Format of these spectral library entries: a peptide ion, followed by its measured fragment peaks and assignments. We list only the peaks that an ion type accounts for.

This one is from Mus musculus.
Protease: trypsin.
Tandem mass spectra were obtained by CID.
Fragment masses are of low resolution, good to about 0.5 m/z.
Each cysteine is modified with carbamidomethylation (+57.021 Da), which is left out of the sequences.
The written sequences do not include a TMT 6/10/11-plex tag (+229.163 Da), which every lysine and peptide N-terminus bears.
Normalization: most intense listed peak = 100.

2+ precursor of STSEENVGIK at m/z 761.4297
317.10		7 b1
376.19		38 y1
418.12		7 b2
489.25		9 y2
505.10		6 b3
546.18		46 y3
547.11		6 y3 isotope
606.06		4 a4
634.08		20 b4
645.27		12 y4
742.22		9 y5-17
746.08		7 b5-17
752.49		100 precursor-18^2
877.33		24 b6
888.22		18 y6
948.17		5 a7
976.32		41 b7
1017.24		7 y7
1033.26		20 b8
1104.28		14 y8
1146.31		30 b9
1205.33		10 y9
1206.17		5 y9 isotope
Chance of being right: 99%

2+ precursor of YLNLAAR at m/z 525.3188
175.13		34 y1
365.15		12 a1
393.18		30 b1
430.22		13 y4
506.06		16 b2
516.43		93 precursor-18^2
544.08		28 y5
620.14		58 b3
657.20		47 y6
733.23		63 b4
804.25		100 b5
805.37		16 b5 isotope
875.32		89 b6
Chance of being right: 99%

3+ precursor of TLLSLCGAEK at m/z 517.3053
288.82		8 y3^2
317.32		15 y4^2
370.26		7 b5-18^2
376.24		72 y1
377.24		6 y1 isotope
379.26		15 b5^2
397.21		27 y5^2
444.22		5 b2
445.20		9 y6-17^2 or y6-18^2
459.28		48 b6^2
487.69		52 b7^2
505.18		80 y2
506.22		10 y2 isotope
511.12		36 precursor-18^3
523.25		38 b8^2
557.22		16 b3
576.15		8 y3
578.79		6 b9-18^2
587.75		100 b9^2
615.21		6 y4-18
633.19		26 y4
644.21		5 b4
757.32		21 b5
917.31		15 b6
974.50		6 b7
Chance of being right: 99%

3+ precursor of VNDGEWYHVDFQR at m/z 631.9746
301.05		4 a1
401.27		60 y6^2
450.11		49 y3
451.11		9 y3 isotope
465.69		8 b6^2
482.85		21 y7^2
558.30		59 b3
565.07		55 y4
566.06		22 y4 isotope
575.58		27 y8^2
615.77		100 b8^2
664.08		61 y5
665.29		72 b9^2
668.78		81 y10^2
722.93		81 b10^2
744.15		52 b5
745.14		18 b5 isotope
796.68		5 b11^2
801.09		51 y6
802.26		32 y6 isotope
860.41		19 b12^2
930.14		39 b6
931.13		21 b6 isotope
964.07		16 y7
965.20		11 y7 isotope
1093.23		34 b7
1094.35		25 b7 isotope
Chance of being right: 99%

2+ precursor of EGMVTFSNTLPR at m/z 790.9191
331.26		11 a1
359.16		18 b1
416.25		13 b2
519.18		13 a3
547.21		34 b3
646.22		40 b4
687.27		19 y6
729.27		12 b5-18
747.24		23 b5
782.04		100 precursor-18^2
834.42		17 y7
894.36		22 b6
935.34		46 y8
981.40		12 b7
1034.60		42 y9
1095.49		11 b8
1165.53		12 y10
1196.53		14 b9
1222.50		52 y11
1291.46		12 b10-18
1309.42		27 b10
Chance of being right: 99%

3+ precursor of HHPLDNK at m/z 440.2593
357.75		19 b4^2
367.11		8 b1
376.20		4 y1
408.28		100 y5^2
415.26		21 b5^2
434.44		48 precursor-18^3
476.65		8 y6^2
490.21		9 y2
491.15		3 y2 isotope
504.18		50 b2
505.24		6 b2 isotope
605.14		27 y3
606.15		5 y3 isotope
Chance of being right: 99%